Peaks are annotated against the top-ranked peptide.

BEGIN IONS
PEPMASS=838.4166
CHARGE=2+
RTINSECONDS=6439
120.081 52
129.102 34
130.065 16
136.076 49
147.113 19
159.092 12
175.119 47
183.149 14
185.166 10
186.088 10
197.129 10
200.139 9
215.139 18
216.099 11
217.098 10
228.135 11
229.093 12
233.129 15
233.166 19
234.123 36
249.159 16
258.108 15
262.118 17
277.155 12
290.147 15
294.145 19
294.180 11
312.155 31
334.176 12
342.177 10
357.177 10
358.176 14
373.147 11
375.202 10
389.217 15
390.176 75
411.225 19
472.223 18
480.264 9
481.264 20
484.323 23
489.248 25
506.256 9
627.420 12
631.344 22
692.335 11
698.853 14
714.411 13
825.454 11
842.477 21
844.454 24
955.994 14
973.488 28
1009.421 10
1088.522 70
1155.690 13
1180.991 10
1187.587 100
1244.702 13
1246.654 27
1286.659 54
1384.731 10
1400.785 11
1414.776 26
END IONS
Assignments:
175.119	y1 +R
290.147	y2 +D
389.217	y3 +V
631.344	y5 +EL
844.454	y7 +NV
973.488	y8 +E
1088.522	y9 +D
1187.587	y10 +V
1286.659	y11 +V
262.118	b2 +NF
390.176	b3 +Q
489.248	b4 +V
698.853	y12-H2O++
373.147	b3-NH3
472.223	b4-NH3
234.123	a2
200.139	internal-QV-CO
228.135	internal-QV
375.202	internal-FQV
120.081	F immonium
Plausible peptides: {"NFQVVDENVELVDR": "almost certain, 99%"}
Modifications: none; Molecular formula: C72H114N20O26; Theoretical neutral mass: 1674.8213 Da; Precursor mass error: -1.6 ppm; Bonds covered: 10 of 13; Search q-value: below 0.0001; Residues the ladder does not order: N1-F2, N8-V9, E10-L11
Probably co-isolated: IYGVFDNQLPAALKK (2+, m/z 838.97): y1 147.113, b2 277.155, b3 334.176, y6 627.420, y11 1244.702, y13 1400.785

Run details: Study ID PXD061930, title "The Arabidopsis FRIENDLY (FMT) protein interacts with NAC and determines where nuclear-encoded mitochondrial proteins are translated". The analysed material came from Arabidopsis thaliana. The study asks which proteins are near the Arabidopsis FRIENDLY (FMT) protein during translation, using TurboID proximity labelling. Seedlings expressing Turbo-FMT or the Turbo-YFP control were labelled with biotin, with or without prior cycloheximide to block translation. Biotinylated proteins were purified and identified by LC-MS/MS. Conditions of this sample: material: seedlings; time: 8 days growth, 6 h biotin labelling; medium: liquid medium; extract: streptavidin-purified biotinylated proteins, on-bead trypsin digest. Digestion of the proteins employed trypsin. The instrument used was Q Exactive Plus.